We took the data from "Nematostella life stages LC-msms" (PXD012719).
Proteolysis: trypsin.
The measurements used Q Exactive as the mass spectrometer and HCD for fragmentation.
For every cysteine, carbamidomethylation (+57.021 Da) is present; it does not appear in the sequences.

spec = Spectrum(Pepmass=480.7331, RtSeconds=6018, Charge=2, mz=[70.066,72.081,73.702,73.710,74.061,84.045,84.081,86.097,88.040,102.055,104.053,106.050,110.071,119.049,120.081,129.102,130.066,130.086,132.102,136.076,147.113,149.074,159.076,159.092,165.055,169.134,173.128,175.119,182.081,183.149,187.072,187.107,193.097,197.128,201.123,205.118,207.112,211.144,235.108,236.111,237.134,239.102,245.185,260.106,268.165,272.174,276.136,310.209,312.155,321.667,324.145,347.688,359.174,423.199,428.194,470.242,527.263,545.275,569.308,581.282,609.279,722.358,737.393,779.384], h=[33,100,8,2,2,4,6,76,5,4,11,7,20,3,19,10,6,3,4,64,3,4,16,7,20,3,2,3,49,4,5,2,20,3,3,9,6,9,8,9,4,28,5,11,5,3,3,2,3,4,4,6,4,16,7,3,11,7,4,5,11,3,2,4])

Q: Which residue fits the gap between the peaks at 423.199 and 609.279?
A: gap=186.080; residue=tryptophan (W); residue mass=186.079

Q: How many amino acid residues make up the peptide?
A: Number of residues: 8.

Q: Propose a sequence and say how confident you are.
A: DAVHWLGY
Estimated confidence: 95%

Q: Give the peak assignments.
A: 182.08 -> y1 | 239.10 -> y2 | 187.07 -> b2 | 423.20 -> b4 | 609.28 -> b5 | 722.36 -> b6 | 779.38 -> b7 | 88.04 -> a1 | 159.08 -> a2 | 581.28 -> a5 | 237.13 -> int VH | 324.15 -> int HW | 72.08 -> imm V | 86.10 -> imm L/I | 110.07 -> imm H | 136.08 -> imm Y | 159.09 -> imm W

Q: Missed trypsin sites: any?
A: No missed sites.

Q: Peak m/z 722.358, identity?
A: The annotation at m/z 722.358 is b6, which stands for the first 6 residues (DAVHWL), charge 1+.

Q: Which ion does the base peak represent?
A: Ion: imm V. m/z: 72.081. Corresponds to the immonium ion of valine.